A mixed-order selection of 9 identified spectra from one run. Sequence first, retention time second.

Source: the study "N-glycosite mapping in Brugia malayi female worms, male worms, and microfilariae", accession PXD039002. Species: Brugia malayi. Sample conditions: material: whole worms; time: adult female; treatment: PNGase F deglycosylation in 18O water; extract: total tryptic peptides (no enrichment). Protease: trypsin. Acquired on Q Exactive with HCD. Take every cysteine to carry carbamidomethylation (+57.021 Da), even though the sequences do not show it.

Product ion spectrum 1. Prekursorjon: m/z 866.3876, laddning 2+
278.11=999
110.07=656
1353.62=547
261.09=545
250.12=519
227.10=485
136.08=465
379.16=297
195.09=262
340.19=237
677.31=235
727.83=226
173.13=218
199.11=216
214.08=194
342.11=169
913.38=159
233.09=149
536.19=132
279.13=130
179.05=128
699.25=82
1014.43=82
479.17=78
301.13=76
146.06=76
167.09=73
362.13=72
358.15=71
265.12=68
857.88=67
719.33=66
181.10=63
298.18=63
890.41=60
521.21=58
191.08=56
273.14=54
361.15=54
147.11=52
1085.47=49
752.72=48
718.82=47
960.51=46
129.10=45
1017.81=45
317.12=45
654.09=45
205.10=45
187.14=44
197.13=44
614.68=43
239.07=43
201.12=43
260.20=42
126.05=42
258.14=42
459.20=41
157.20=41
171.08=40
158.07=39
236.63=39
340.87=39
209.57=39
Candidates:
1. NYTPEITTLYGHYC 99%
Assigned peaks:
| m/z | ion |
|---|---|
| 278.11 | b2+ |
| 110.07 | imm(H) |
| 1353.62 | y11+ |
| 261.09 | b2-NH3+ |
| 250.12 | a2+ |
| 227.10 | PE internal |
| 136.08 | imm(Y) |
| 379.16 | b3+ |
| 195.09 | GH internal |
| 340.19 | PEI internal |
| 677.31 | y11++ |
| 727.83 | y12++ |
| 199.11 | TP internal |
| 342.11 | y2+ |
| 913.38 | y7+ |
| 536.19 | y4+ |
| 179.05 | y1+ |
| 699.25 | y5+ |
| 1014.43 | y8+ |
| 479.17 | y3+ |
| 301.13 | HY internal |
| 167.09 | GH-CO internal |
| 362.13 | b3-NH3+ |
| 358.15 | YGH internal |
| 265.12 | YT internal |
| 857.88 | precursor-NH3++ |
| 719.33 | y12-H2O++ isotope |
| 181.10 | TP-H2O internal |
| 521.21 | YGHY internal |
| 273.14 | HY-CO internal |
| 361.15 | b3-H2O+ |
| 718.82 | y12-H2O++ |
RT: 80.0 min

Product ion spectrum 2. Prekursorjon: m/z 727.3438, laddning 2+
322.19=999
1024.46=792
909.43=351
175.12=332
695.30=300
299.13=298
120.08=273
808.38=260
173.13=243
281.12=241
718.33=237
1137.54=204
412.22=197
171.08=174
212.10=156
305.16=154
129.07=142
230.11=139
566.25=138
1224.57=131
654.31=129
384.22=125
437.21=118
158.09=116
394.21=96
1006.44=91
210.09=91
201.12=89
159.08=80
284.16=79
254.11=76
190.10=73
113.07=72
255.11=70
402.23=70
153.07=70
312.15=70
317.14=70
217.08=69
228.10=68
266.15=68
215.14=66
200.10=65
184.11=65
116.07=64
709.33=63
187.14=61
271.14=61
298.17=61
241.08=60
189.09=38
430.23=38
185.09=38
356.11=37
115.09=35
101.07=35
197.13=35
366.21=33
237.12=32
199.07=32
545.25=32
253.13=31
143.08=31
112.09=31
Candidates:
1. AGTSIDTIEEDFR 99%
Assigned peaks:
| m/z | ion |
|---|---|
| 322.19 | y2+ |
| 1024.46 | y8+ |
| 909.43 | y7+ |
| 175.12 | y1+ |
| 695.30 | y5+ |
| 299.13 | b4-H2O+ |
| 120.08 | imm(F) |
| 808.38 | y6+ |
| 173.13 | SI-CO internal |
| 718.33 | precursor-H2O++ |
| 1137.54 | y9+ |
| 412.22 | b5-H2O+ |
| 171.08 | TS-H2O internal |
| 212.10 | b3-H2O+ |
| 305.16 | y2-NH3+ |
| 129.07 | b2+ |
| 230.11 | b3+ |
| 566.25 | y4+ |
| 1224.57 | y10+ |
| 654.31 | y11-H2O++ |
| 437.21 | y3+ |
| 158.09 | y1-NH3+ |
| 1006.44 | y8-H2O+ |
| 201.12 | SI internal |
| 159.08 | GT internal |
| 402.23 | a5+ |
| 317.14 | b4+ |
| 217.08 | DT internal |
| 215.14 | TI internal |
| 187.14 | TI-CO internal |
| 189.09 | TS internal |
| 430.23 | b5+ |
| 101.07 | a2+ |
| 197.13 | TI-H2O internal |
| 199.07 | DT-H2O internal |
| 545.25 | b6+ |
| 112.09 | imm(R-NH3) |
RT: 77.9 min

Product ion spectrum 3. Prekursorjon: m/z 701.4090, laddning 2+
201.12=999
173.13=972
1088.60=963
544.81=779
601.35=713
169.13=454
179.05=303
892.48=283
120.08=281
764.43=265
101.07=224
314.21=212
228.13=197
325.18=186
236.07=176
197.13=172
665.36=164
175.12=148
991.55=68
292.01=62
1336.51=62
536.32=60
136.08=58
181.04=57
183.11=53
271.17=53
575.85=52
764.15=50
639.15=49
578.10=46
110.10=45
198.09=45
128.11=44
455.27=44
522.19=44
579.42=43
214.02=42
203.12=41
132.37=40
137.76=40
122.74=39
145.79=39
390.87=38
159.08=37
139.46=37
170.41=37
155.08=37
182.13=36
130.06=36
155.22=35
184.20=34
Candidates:
1. TVLPVQVETFIR 99%
Assigned peaks:
| m/z | ion |
|---|---|
| 201.12 | b2+ |
| 173.13 | a2+ |
| 1088.60 | y9+ |
| 544.81 | y9++ |
| 601.35 | y10++ |
| 169.13 | PV-CO internal |
| 892.48 | y7+ |
| 120.08 | imm(F) |
| 764.43 | y6+ |
| 101.07 | imm(Q) |
| 314.21 | b3+ |
| 228.13 | VQ internal |
| 325.18 | PVQ internal |
| 197.13 | PV internal |
| 665.36 | y5+ |
| 175.12 | y1+ |
| 991.55 | y8+ |
| 536.32 | y4+ |
| 183.11 | b2-H2O+ |
| 271.17 | y2-NH3+ |
RT: 95.2 min

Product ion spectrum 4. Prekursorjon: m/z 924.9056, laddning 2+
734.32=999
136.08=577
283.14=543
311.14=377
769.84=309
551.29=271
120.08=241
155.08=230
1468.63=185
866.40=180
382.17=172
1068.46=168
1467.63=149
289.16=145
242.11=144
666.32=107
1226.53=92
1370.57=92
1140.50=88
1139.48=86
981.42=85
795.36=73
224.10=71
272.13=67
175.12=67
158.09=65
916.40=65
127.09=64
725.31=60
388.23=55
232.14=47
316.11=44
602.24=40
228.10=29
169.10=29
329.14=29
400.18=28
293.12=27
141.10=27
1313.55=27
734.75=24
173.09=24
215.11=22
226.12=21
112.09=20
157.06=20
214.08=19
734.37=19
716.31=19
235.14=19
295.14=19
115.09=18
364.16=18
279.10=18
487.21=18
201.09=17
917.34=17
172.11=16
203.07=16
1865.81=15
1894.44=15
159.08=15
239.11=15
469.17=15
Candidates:
1. YFAPGSSASDAEDYVGGR 99%
Assigned peaks:
| m/z | ion |
|---|---|
| 734.32 | y15++ |
| 136.08 | imm(Y) |
| 283.14 | a2+ |
| 311.14 | b2+ |
| 769.84 | y16++ |
| 551.29 | y5+ |
| 120.08 | imm(F) |
| 155.08 | PG internal |
| 1468.63 | y15+ isotope |
| 866.40 | y8+ |
| 382.17 | b3+ |
| 1068.46 | y10+ |
| 1467.63 | y15+ |
| 289.16 | y3+ |
| 242.11 | PGS internal |
| 666.32 | y6+ |
| 1226.53 | y12+ |
| 1370.57 | y14+ |
| 1140.50 | y11+ isotope |
| 1139.48 | y11+ |
| 981.42 | y9+ |
| 795.36 | y7+ |
| 224.10 | PGS-H2O internal |
| 272.13 | y3-NH3+ |
| 175.12 | y1+ |
| 158.09 | y1-NH3+ |
| 916.40 | precursor-NH3++ |
| 127.09 | PG-CO internal |
| 725.31 | y15-H2O++ |
| 388.23 | y4+ |
| 232.14 | y2+ |
| 316.11 | DAE internal |
| 169.10 | AP internal |
| 329.14 | PGSS internal |
| 400.18 | PGSSA internal |
| 293.12 | b2-H2O+ |
| 141.10 | AP-CO internal |
| 1313.55 | y13+ |
| 173.09 | AE-CO internal |
| 215.11 | y2-NH3+ |
| 226.12 | APG internal |
| 112.09 | imm(R-NH3) |
| 364.16 | b3-H2O+ |
| 279.10 | DY internal |
| 487.21 | PGSSAS internal |
| 201.09 | AE internal |
| 203.07 | SD internal |
| 159.08 | SA internal |
RT: 63.3 min

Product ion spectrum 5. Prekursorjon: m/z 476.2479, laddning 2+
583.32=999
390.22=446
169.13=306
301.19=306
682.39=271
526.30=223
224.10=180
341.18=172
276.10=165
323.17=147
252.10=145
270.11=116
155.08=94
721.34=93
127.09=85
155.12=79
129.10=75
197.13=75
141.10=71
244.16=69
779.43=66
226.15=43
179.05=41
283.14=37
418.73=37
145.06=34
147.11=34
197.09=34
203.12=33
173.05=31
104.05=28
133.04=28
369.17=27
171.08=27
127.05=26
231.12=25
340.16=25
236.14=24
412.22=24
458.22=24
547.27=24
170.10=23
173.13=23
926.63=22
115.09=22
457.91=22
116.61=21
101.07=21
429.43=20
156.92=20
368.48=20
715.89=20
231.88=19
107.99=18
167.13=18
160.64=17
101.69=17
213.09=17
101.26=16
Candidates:
1. DGPVGPQGPK 99%
Assigned peaks:
| m/z | ion |
|---|---|
| 583.32 | y6+ |
| 390.22 | y8++ |
| 169.13 | PV-CO internal |
| 301.19 | y3+ |
| 682.39 | y7+ |
| 526.30 | y5+ |
| 341.18 | a4+ |
| 252.10 | b3-H2O+ |
| 270.11 | b3+ |
| 155.08 | GP internal |
| 127.09 | GP-CO internal |
| 129.10 | y1-H2O+ |
| 197.13 | PV internal |
| 244.16 | y2+ |
| 779.43 | y8+ |
| 226.15 | y2-H2O+ |
| 283.14 | GPQ internal |
| 418.73 | y9++ |
| 145.06 | a2+ |
| 147.11 | y1+ |
| 173.05 | b2+ |
| 369.17 | b4+ |
| 340.16 | GPQG internal |
| 412.22 | y4-NH3+ |
| 101.07 | imm(Q) |
RT: 25.9 min

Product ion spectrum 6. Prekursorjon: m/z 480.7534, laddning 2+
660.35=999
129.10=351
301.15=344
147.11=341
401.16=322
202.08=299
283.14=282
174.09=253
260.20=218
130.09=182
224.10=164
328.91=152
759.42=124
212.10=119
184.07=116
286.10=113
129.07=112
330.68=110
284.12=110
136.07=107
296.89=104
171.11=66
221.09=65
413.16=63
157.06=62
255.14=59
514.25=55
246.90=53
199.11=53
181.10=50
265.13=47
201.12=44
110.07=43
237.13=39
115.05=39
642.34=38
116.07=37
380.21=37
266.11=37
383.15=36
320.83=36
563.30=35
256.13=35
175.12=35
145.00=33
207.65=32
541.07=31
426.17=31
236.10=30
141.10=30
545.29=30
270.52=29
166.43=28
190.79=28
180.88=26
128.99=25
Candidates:
1. NSVPTSDLK 99%
Assigned peaks:
| m/z | ion |
|---|---|
| 660.35 | y6+ |
| 129.10 | y1-H2O+ |
| 301.15 | b3+ |
| 147.11 | y1+ |
| 401.16 | PTSD internal |
| 202.08 | b2+ |
| 283.14 | b3-H2O+ |
| 174.09 | a2+ |
| 260.20 | y2+ |
| 130.09 | y1-NH3+ |
| 759.42 | y7+ |
| 184.07 | b2-H2O+ |
| 330.68 | y6++ |
| 284.12 | b3-NH3+ |
| 171.11 | PT-CO internal |
| 514.25 | PTSDL internal |
| 199.11 | PT internal |
| 181.10 | PT-H2O internal |
| 642.34 | y6-H2O+ |
| 380.21 | y7++ |
| 563.30 | y5+ |
| 545.29 | y5-H2O+ |
RT: 31.6 min

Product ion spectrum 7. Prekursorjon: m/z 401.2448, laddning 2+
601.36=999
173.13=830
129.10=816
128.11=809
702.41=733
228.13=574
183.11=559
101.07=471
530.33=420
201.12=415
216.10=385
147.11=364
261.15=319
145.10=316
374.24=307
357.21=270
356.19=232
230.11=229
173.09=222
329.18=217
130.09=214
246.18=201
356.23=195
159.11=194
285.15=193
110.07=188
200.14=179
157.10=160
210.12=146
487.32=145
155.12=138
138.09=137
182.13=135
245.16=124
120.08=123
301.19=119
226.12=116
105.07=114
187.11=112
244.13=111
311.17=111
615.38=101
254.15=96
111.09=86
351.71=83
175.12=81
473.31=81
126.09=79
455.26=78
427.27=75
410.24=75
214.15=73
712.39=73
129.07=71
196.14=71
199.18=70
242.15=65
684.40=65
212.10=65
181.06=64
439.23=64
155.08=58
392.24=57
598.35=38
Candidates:
1. VTAGVQVK 99%
Assigned peaks:
| m/z | ion |
|---|---|
| 601.36 | y6+ |
| 173.13 | a2+ |
| 129.10 | y1-H2O+ |
| 702.41 | y7+ |
| 228.13 | VQ internal |
| 183.11 | b2-H2O+ |
| 101.07 | imm(Q) |
| 530.33 | y5+ |
| 201.12 | b2+ |
| 147.11 | y1+ |
| 145.10 | TA-CO internal |
| 374.24 | y3+ |
| 357.21 | y3-NH3+ |
| 356.19 | AGVQ internal |
| 230.11 | TAG internal |
| 173.09 | TA internal |
| 329.18 | b4+ |
| 130.09 | y1-NH3+ |
| 246.18 | y2+ |
| 356.23 | y3-H2O+ |
| 285.15 | GVQ internal |
| 200.14 | VQ-CO internal |
| 157.10 | GV internal |
| 301.19 | y6++ |
| 311.17 | b4-H2O+ |
| 254.15 | b3-H2O+ |
| 351.71 | y7++ |
| 473.31 | y4+ |
| 410.24 | b5-H2O+ |
| 129.07 | AG internal |
| 684.40 | y7-H2O+ |
| 212.10 | TAG-H2O internal |
| 155.08 | TA-H2O internal |
| 392.24 | precursor-H2O++ |
RT: 26.0 min

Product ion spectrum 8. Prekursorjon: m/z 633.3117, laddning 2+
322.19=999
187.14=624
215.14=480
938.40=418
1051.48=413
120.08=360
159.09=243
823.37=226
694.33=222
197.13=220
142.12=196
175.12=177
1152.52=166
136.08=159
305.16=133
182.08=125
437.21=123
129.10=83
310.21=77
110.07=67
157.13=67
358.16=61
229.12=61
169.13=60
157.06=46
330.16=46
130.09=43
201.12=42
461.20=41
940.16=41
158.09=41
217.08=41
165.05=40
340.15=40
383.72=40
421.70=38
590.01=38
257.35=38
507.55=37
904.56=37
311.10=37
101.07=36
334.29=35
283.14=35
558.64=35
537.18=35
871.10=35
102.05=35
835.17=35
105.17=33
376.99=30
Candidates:
1. ITLDEWADFR 99%
Assigned peaks:
| m/z | ion |
|---|---|
| 322.19 | y2+ |
| 187.14 | a2+ |
| 215.14 | b2+ |
| 938.40 | y7+ |
| 1051.48 | y8+ |
| 120.08 | imm(F) |
| 159.09 | imm(W) |
| 823.37 | y6+ |
| 694.33 | y5+ |
| 197.13 | b2-H2O+ |
| 175.12 | y1+ |
| 1152.52 | y9+ |
| 305.16 | y2-NH3+ |
| 437.21 | y3+ |
| 310.21 | b3-H2O+ |
| 358.16 | LDE internal |
| 229.12 | LD internal |
| 330.16 | TLD internal |
| 201.12 | LD-CO internal |
| 158.09 | y1-NH3+ |
| 340.15 | LDE-H2O internal |
| 102.05 | imm(E) |
RT: 91.9 min

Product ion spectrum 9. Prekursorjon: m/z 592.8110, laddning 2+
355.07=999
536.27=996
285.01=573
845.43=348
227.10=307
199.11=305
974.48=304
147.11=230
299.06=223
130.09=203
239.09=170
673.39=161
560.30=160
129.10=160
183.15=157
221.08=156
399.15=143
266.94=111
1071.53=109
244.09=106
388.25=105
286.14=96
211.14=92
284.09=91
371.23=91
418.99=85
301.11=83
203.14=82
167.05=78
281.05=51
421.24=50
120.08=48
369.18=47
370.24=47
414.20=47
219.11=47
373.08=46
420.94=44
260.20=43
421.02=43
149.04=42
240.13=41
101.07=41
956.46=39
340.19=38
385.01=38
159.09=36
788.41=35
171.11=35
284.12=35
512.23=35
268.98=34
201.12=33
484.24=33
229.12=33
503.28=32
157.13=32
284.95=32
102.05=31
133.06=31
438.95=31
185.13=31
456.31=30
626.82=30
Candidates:
1. LPEGDLGDQIK 99%
Assigned peaks:
| m/z | ion |
|---|---|
| 536.27 | y10++ |
| 845.43 | y8+ |
| 974.48 | y9+ |
| 147.11 | y1+ |
| 130.09 | y1-NH3+ |
| 673.39 | y6+ |
| 560.30 | y5+ |
| 129.10 | y1-H2O+ |
| 183.15 | a2+ |
| 399.15 | PEGD internal |
| 1071.53 | y10+ |
| 388.25 | y3+ |
| 286.14 | GDL internal |
| 211.14 | b2+ |
| 371.23 | y3-NH3+ |
| 301.11 | GDQ internal |
| 370.24 | y3-H2O+ |
| 414.20 | LGDQ internal |
| 260.20 | y2+ |
| 101.07 | imm(Q) |
| 956.46 | y9-H2O+ |
| 340.19 | b3+ |
| 788.41 | y7+ |
| 284.12 | PEG internal |
| 512.23 | b5+ |
| 484.24 | a5+ |
| 503.28 | y4+ |
| 102.05 | imm(E) |
RT: 54.0 min